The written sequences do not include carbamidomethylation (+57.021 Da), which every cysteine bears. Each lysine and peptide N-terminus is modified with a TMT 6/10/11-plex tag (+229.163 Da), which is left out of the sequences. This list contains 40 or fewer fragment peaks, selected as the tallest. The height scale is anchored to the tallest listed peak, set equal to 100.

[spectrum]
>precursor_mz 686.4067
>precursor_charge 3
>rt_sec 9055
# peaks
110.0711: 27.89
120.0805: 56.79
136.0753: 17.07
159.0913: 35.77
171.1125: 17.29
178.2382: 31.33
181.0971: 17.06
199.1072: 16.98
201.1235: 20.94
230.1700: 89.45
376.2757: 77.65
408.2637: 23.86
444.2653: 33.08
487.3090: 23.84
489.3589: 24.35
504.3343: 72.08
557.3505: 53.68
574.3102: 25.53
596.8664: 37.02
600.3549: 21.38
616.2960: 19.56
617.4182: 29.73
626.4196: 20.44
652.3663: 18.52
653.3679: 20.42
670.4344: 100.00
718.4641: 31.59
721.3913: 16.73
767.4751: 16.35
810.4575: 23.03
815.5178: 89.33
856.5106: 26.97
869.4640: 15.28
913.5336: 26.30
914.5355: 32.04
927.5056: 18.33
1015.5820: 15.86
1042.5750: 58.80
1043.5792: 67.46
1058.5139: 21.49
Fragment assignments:
376.2757	y1 +K
504.3343	y2 +Q
617.4182	y3 +L
718.4641	y4 +T
815.5178	y5 +P
408.2637	y5 2+
444.2653	b2 +VD
557.3505	b3 +L
670.4344	b4 +L
856.5106	b5 +W
913.5336	b6 +G
1042.5750	b7 +E
487.3090	y2-NH3
171.1125	internal-TP-CO
181.0971	internal-TP-H2O
199.1072	internal-TP
201.1235	internal-VT
159.0913	W immonium
230.1700	tag ion
1043.5792	b7 iso1
First choice: VDLLWGEVTPTLQK (confident)
Explained intensity: 66%
Bond coverage: 11 of 13
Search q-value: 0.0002
Organism: Felis catus
Measured neutral mass: 2056.198 Da
Order not shown by the fragments: V1-D2, V8-T9

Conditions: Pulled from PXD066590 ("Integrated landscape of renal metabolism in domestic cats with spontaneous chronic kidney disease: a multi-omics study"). The sample was prepared from Felis catus. Recorded for this sample: material: kidney medulla. Digested with trypsin. Instrument = Orbitrap Fusion Lumos.